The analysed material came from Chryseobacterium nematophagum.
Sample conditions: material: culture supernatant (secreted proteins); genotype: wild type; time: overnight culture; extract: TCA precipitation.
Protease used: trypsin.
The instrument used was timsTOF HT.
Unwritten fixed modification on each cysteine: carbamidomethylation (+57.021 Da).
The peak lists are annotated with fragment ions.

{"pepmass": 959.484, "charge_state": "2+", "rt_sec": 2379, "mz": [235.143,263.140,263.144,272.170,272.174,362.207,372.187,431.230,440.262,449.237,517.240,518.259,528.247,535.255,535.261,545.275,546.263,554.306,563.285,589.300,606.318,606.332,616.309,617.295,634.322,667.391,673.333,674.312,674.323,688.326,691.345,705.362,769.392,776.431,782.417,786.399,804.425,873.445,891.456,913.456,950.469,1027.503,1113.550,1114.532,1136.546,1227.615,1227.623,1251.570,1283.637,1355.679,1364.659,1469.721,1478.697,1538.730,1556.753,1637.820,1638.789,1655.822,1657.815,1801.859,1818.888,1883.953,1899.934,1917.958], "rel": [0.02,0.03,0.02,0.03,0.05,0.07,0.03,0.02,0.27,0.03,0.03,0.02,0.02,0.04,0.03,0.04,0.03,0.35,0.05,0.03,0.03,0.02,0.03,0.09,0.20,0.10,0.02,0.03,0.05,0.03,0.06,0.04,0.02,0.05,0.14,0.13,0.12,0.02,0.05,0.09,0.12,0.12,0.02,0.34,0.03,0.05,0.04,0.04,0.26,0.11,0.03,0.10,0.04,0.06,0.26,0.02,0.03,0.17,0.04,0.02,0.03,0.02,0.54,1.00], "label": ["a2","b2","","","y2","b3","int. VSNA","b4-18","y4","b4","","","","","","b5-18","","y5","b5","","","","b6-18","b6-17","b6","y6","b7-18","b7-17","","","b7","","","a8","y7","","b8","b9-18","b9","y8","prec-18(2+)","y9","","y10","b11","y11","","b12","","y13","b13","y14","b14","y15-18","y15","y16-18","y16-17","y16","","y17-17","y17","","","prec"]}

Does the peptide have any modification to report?
The answer is yes: deamidation on N12.

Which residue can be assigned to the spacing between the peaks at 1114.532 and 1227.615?
A difference of 113.083 is observed; it matches leucine or isoleucine (L/I), residue mass 113.084.

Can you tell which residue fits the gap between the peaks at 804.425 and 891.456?
It works out to 87.031, which fits serine (S) (residue mass 87.032).

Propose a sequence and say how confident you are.
* VYVSNAGLSNMN(+0.98)INPAPR, 0.99